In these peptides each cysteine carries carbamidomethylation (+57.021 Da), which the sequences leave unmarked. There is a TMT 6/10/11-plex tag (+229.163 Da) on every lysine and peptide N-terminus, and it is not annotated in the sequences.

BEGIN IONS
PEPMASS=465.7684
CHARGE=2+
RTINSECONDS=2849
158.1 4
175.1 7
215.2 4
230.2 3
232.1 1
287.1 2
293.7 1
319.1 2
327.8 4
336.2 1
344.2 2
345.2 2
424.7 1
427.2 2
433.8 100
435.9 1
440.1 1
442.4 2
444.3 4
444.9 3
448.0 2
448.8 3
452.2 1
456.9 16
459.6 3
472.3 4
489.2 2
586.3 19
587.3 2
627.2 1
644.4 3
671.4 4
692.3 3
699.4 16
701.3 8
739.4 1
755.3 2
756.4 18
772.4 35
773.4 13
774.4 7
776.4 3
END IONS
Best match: GGQNIGR
Confidence in the match: 99%
Formula: C35[13C]4H68N13[15N]O12 | Calculated mass: 929.5246 Da | Error: -2.5 ppm | Backbone bonds with an ion: 5 of 6 | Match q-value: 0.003 | Protein's organism: Rattus norvegicus | Precursor neutral mass: 929.522 Da | Residues the ladder does not order: G2-Q3
Annotation:
158.1: y1-NH3
175.1: y1
215.2: y2-NH3
230.2: y4++
232.1: y2
345.2: y3
444.3: a3
456.9: parent-H2O++
472.3: b3
586.3: b4
644.4: y6
671.4: a5
699.4: b5
756.4: b6

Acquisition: Sample origin: Rattus norvegicus. Liver homogenised, or plasma depleted of six abundant proteins; SDS denaturation, TCEP/iodoacetamide, acetone precipitation, trypsin/LysC digest, TMT labelling, high-pH reversed-phase fractionation into 8 fractions; nanoLC C18 75 cm, Orbitrap Fusion Lumos SPS-MS3. Conditions of this sample: strain: Han Wistar (RjHan:WI); time: 12 weeks on diet; diet: CDAA and CSAA animals mixed in one TMT plex. The digestion used trypsin. Acquisition: CID on Orbitrap Fusion Lumos. Fragment m/z values are accurate only to about 0.5.